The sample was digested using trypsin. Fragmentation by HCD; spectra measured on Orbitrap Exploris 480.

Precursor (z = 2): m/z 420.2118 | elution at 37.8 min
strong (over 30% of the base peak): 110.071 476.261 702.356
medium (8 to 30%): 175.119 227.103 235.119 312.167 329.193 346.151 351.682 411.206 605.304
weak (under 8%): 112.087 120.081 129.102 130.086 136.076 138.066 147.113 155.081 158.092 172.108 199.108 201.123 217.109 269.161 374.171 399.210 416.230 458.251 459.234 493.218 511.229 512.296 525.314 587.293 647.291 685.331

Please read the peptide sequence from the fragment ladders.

In neutral form, the 2+ precursor at m/z 420.2118 has a mass of 838.409 Da.

y series, reading in from the C-terminus, initial value water plus a proton (19.018):
y1 175.119: +156.101 = R
y3 329.193: +154.074 = a gap consistent with G + P
y4 476.261: +147.068 = F
y5 605.304: +129.043 = E
y6 702.356: +97.052 = P
What is left from the last y ion to MH+: 137.06 = H

With a proton (1.007) as the starting point, the b ladder from the N-terminus reads:
b2 235.119: +234.112 = a gap consistent with A + Y, or F + S, or H + P
b4 511.229: +276.110 = a gap consistent with E + F
Last b -> MH+ - H2O (whole peptide): 310.18 = an unread stretch

Combined: HPEF<gap 154.074>R. These steps give only the mass of each gap.

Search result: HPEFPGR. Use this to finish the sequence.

Gap 154.074 -> PG (154.074)
Peptide mass: 838.409 Da (calculated).

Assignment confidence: 0.99
Peak identities:
110.071 immonium H
112.087 immonium R-NH3
120.081 immonium F
155.081 internal PG
158.092 y1-NH3
175.119 y1
199.108 internal PE-CO
217.109 b2-H2O
227.103 internal PE
235.119 b2
312.167 y3-NH3
329.193 y3
346.151 b3-H2O
351.682 y6(2+)
374.171 internal PEF
411.206 prec-H2O(2+)
458.251 y4-H2O
459.234 y4-NH3
476.261 y4
493.218 b4-H2O
511.229 b4
587.293 y5-H2O
605.304 y5
647.291 b6-H2O
685.331 y6-NH3
702.356 y6